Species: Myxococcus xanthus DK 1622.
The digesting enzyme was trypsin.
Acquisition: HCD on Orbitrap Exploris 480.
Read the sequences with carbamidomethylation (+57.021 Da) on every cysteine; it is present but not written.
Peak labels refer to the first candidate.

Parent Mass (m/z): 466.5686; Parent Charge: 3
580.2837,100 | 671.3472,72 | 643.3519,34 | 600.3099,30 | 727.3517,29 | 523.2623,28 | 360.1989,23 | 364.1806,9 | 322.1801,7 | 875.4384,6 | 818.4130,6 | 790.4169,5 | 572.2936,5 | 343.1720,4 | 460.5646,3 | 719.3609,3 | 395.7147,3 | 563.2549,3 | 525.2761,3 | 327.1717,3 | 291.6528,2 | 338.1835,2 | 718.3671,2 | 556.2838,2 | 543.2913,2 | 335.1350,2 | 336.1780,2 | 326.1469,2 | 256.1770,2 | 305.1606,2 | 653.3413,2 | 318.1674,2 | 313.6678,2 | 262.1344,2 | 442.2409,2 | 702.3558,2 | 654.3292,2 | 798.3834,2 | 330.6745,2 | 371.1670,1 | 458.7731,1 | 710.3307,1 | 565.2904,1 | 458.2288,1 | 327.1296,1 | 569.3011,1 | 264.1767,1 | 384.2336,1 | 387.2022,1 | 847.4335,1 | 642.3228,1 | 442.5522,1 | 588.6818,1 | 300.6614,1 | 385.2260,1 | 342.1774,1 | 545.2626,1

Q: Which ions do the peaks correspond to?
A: y3 (360.1989); y4 (523.2623); y4 2+ (262.1344); y5 (580.2837); y6 (727.3517); y6 2+ (364.1806); y7 (798.3834); b2 (256.1770); b4 (442.2409); b5 (543.2913); b6 (600.3099); b6 2+ (300.6614); b7 (671.3472); b7 2+ (336.1780); b8 (818.4130); b9 (875.4384); y3-NH3 (343.1720); y5-NH3 (563.2549); y6-NH3 (710.3307); b5-H2O (525.2761); b6-H2O 2+ (291.6528); b7-H2O (653.3413); b7-H2O 2+ (327.1717); a7 (643.3519); a8 (790.4169); precursor-H2O 3+ (460.5646); internal GYN (335.1350)

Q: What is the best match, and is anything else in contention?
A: VREGTGAFGYNAR
Est. probability: 0.99
Other candidates: n/a

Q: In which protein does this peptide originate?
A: Chaperonin GroEL 1 (groEL1, Q1D3Y5), residues 468 to 480.

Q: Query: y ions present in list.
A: y3, y4, y5, y6 and y7.

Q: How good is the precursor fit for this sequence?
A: A theoretical m/z of 466.5689 puts the error at -0.6 ppm.